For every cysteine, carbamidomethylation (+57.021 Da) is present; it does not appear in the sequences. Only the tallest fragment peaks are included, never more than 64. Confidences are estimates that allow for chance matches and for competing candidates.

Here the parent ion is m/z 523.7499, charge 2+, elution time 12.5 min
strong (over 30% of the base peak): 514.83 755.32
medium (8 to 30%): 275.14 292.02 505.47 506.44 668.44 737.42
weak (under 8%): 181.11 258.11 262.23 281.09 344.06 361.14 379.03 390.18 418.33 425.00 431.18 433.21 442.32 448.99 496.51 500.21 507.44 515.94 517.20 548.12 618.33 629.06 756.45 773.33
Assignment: YQSYSGVSR, near certain
Modifications: none
Chemical formula: C45H67N13O16
Calculated monoisotopic mass: 1045.4829 Da
Matched intensity: 85%
Bonds covered: 5 of 8
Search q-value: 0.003
Protein: Cell wall hydrolase/muramidase (acm2, F9URD9)
Taxon: Lactiplantibacillus plantarum
Annotated peaks: 262.23 [y2+]; 275.14 [b2-NH3+]; 292.02 [b2+]; 344.06 [y3-NH3+]; 379.03 [b3+]; 418.33 [y4+]; 433.21 [y8-H2O++]; 505.47 [y5+]; 514.83 [parent-H2O++]; 668.44 [y6+]; 737.42 [y7-H2O+]; 755.32 [y7+]; 756.45 [y7+ iso1]

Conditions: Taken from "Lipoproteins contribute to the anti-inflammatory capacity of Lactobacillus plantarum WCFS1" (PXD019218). The sample under study is from Lactiplantibacillus plantarum WCFS1. Lactobacillus plantarum WCFS1 wild type and its lgt (prolipoprotein diacylglyceryl transferase) deletion mutant were compared by proteomics of culture supernatant proteins. The aim was to see how loss of lipoprotein acylation changes the secreted proteins, including release of lipoproteins. Recorded for this sample: strain: WCFS1; material: culture supernatant proteins; medium: chemically defined medium; extract: TCA precipitation, SDS-PAGE gel slices; genotype: wild type; fraction: gel slice 1. Proteins were subjected to digestion with trypsin. Acquisition: CID on LTQ Orbitrap. Low-resolution MS/MS; allow 0.5 m/z on fragment masses.